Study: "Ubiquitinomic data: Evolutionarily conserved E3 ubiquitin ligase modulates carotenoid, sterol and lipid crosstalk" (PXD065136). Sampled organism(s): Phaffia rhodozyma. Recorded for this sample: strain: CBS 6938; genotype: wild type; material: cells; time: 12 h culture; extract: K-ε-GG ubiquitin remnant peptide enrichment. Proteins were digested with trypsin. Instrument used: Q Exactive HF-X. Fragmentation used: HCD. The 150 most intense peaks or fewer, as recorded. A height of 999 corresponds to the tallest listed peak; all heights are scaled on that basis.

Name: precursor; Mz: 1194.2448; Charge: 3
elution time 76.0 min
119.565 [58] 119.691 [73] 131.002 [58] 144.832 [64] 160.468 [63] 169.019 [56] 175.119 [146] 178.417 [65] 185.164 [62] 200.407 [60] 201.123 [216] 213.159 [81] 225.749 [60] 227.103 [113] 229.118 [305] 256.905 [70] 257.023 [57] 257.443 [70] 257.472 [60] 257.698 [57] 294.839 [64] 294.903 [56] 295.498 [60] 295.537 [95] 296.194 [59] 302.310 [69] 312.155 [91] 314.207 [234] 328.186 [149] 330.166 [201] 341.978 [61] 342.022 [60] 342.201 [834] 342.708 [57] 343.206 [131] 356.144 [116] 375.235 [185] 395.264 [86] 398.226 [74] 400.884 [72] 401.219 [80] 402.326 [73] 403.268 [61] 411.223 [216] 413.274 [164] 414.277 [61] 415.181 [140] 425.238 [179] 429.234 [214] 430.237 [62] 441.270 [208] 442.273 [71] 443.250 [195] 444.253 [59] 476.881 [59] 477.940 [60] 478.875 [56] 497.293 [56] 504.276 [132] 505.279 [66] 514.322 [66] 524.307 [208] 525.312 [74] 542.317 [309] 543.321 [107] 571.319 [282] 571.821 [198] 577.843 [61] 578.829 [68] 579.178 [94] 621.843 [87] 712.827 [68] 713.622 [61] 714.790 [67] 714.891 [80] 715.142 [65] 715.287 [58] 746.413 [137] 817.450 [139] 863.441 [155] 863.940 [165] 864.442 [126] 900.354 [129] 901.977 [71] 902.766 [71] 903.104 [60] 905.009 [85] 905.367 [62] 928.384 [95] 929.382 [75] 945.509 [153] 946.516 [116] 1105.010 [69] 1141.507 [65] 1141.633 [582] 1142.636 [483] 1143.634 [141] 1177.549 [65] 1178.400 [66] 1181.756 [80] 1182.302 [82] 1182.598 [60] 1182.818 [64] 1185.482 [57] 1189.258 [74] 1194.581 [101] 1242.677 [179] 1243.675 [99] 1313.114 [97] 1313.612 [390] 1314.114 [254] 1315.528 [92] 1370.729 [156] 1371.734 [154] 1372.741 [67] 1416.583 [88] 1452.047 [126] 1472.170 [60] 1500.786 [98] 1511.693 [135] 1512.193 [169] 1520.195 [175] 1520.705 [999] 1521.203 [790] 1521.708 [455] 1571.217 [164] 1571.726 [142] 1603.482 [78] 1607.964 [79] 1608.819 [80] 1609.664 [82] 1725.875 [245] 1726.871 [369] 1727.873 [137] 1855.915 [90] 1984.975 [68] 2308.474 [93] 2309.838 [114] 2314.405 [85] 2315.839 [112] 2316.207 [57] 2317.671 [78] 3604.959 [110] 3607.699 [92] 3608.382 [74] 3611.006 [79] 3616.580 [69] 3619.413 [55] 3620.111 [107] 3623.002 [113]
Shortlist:
- LDLVTPSTEPASEEGAEEPEEGATPVQAK(+114.04)ESLR, probability 90%
Modifications: a diglycine remnant of ubiquitin on K29 | Calculated mass: 3579.7064 Da | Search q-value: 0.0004 | Protein match: Gtp-binding protein ypt5 (A0A0F7SVW1) | Protein's organism: Phaffia rhodozyma
Identified fragments:
175.12: y1+
375.24: y3+
504.28: y4+
746.41: y5+
817.45: y6+
945.51: y7+
1141.63: y9+
571.32: y9++
1242.68: y10+
621.84: y10++
1370.73: y12+
1725.88: y15+
863.44: y15++
1313.11: y24++
1520.20: y28++
229.12: b2+
342.20: b3+
441.27: b4+
542.32: b5+
1511.69: y28-NH3++
524.31: b5-H2O+
201.12: a2+
314.21: a3+
413.27: a4+
514.32: a5+
312.16: internal ESL-H2O
328.19: internal DLV
330.17: internal ESL
356.14: internal EEP
415.18: internal PSTE
429.23: internal DLVT
343.21: b3+ iso1
414.28: a4+ iso1
430.24: internal DLVT iso1
442.27: b4+ iso1
505.28: y4+ iso1
525.31: b5-H2O+ iso1
543.32: b5+ iso1
571.82: y9++ iso1
863.94: y15++ iso1
864.44: y15++ iso2
946.52: y7+ iso1
1142.64: y9+ iso1
1143.63: y9+ iso2
1243.68: y10+ iso1
1371.73: y12+ iso1
1372.74: y12+ iso2
1512.19: y28-NH3++ iso1
1726.87: y15+ iso1
1727.87: y15+ iso2